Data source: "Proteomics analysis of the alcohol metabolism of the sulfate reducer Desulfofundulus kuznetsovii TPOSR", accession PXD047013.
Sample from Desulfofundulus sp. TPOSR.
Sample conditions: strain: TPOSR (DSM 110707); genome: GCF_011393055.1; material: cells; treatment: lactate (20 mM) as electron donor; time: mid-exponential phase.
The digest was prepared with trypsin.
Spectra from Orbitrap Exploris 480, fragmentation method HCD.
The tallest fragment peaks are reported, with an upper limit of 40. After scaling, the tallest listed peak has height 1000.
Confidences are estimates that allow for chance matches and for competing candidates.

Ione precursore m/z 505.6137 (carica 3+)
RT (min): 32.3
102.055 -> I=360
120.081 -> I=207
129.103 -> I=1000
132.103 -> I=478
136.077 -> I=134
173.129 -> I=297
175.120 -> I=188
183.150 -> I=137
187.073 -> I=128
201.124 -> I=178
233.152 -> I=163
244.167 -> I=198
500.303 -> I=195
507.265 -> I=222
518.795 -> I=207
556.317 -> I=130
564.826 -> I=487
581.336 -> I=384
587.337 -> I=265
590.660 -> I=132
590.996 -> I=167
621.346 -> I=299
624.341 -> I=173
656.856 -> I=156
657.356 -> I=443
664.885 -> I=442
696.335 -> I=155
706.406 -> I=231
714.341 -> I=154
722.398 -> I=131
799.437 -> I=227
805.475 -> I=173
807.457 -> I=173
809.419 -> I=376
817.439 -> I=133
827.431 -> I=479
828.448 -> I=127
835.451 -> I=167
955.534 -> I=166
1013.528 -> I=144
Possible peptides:
- ADSLEALEEIRIR (90%)
PTMs: none | Formula: C64H111N19O23 | Theoretical neutral mass: 1513.8100 Da | Precursor error: +6.1 ppm | Intensity explained: 21% | From protein: Phenylalanine--tRNA ligase alpha subunit (pheS, A0A1M6F6U9)
Assigned peaks:
102.055 -> I=360 (imm. E)
120.081 -> I=207 (unknown)
129.103 -> I=1000 (unknown)
132.103 -> I=478 (unknown)
136.077 -> I=134 (unknown)
173.129 -> I=297 (unknown)
175.120 -> I=188 (y1)
183.150 -> I=137 (unknown)
187.073 -> I=128 (b2)
201.124 -> I=178 (unknown)
233.152 -> I=163 (unknown)
244.167 -> I=198 (unknown)
500.303 -> I=195 (y8++)
507.265 -> I=222 (unknown)
518.795 -> I=207 (unknown)
556.317 -> I=130 (y9-NH3++)
564.826 -> I=487 (y9++)
581.336 -> I=384 (unknown)
587.337 -> I=265 (unknown)
590.660 -> I=132 (unknown)
590.996 -> I=167 (unknown)
621.346 -> I=299 (unknown)
624.341 -> I=173 (unknown)
656.856 -> I=156 (unknown)
657.356 -> I=443 (unknown)
664.885 -> I=442 (y11++)
696.335 -> I=155 (unknown)
706.406 -> I=231 (unknown)
714.341 -> I=154 (unknown)
722.398 -> I=131 (y12++)
799.437 -> I=227 (unknown)
805.475 -> I=173 (unknown)
807.457 -> I=173 (unknown)
809.419 -> I=376 (unknown)
817.439 -> I=133 (unknown)
827.431 -> I=479 (unknown)
828.448 -> I=127 (unknown)
835.451 -> I=167 (unknown)
955.534 -> I=166 (unknown)
1013.528 -> I=144 (unknown)